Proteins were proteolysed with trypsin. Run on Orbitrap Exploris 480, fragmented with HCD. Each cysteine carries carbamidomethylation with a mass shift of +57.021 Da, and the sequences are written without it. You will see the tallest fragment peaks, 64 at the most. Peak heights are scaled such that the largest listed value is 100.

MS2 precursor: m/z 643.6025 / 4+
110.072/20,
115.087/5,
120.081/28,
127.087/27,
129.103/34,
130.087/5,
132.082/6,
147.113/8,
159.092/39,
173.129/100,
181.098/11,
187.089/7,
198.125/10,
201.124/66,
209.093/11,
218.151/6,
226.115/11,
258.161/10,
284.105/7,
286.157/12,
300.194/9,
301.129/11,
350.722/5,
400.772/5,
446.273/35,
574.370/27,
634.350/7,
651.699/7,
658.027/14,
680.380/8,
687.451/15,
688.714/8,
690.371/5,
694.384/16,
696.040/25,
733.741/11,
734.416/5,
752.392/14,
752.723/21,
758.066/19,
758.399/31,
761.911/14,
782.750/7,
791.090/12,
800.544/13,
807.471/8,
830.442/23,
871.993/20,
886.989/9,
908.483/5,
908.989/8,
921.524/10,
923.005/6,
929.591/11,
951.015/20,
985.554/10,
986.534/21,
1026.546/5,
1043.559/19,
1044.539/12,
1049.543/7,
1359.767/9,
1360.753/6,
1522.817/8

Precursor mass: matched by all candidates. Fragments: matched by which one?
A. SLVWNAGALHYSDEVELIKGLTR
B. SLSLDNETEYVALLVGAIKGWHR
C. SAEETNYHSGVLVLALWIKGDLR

The answer is SLVWNAGALHYSDEVELIKGLTR, option A. Ion matches (b and y): 23 for A, 2 for B and 0 for C.

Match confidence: 0.90
Peak assignments:
imm. H 110.072
imm. W 159.092
a2 173.129
b2 201.124
y2-H2O 258.161
int. VW 286.157
b3 300.194
int. WN 301.129
y7++ 400.772
y4 446.273
y5 574.370
y17+++ 634.350
y18+++ 658.027
y12++ 680.380
y6 687.451
y19+++ 696.040
y20+++ 758.066
y20+++ iso1 758.399
y13++ 761.911
y21+++ 791.090
y7 800.544
y14++ 830.442
y15++ 886.989
y8 929.591
y17++ 951.015
y18++ 986.534
y19++ 1043.559
b10 1049.543
y12 1359.767
y13 1522.817